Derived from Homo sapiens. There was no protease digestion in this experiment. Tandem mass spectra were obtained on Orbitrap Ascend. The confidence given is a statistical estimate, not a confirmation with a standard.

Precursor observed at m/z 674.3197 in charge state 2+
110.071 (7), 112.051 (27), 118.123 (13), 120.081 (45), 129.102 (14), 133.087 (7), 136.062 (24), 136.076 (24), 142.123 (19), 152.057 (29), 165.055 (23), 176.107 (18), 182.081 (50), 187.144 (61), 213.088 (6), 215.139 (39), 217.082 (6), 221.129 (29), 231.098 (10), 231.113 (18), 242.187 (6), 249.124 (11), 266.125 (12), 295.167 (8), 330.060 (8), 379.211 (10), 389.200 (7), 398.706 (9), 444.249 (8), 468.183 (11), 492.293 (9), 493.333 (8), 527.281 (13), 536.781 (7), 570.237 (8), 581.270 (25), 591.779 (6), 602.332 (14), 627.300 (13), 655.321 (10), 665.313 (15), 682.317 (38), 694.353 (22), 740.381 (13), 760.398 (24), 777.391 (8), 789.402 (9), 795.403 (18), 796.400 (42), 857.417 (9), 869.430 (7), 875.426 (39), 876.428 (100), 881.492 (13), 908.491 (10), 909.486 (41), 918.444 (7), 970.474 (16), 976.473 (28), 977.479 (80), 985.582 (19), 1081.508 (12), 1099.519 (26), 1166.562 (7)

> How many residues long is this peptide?
A total of 11 residues.

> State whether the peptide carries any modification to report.
No, there is none to report.

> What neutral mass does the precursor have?
Evaluating 2 × (m/z − 1.00728) gives 1346.625 Da.

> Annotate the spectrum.
- 182.081: y1
- 120.081: immonium F
- 221.129: a2
- 1099.519: y9
- 136.076: immonium Y
- 231.113: b2-H2O
- 970.474: y8
- 665.313: parent-H2O++
- 740.381: y6
- 627.300: y5
- 1081.508: y9-H2O
- 249.124: b2
- 869.430: y7
- 1166.562: b10
- 591.779: y10-H2O++

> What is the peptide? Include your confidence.
FTETELKTTDY - 99%

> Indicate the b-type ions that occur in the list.
b2 and b10.

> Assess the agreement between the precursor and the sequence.
From the calculated m/z, 674.3194, an error of +0.5 ppm follows.

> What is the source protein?
Versican core protein (VCAN, P13611), residues 2145 to 2155.

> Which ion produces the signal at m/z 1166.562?
The ion at m/z 1166.562 is b10, corresponding to the first 10 residues (FTETELKTTD), charge 1+.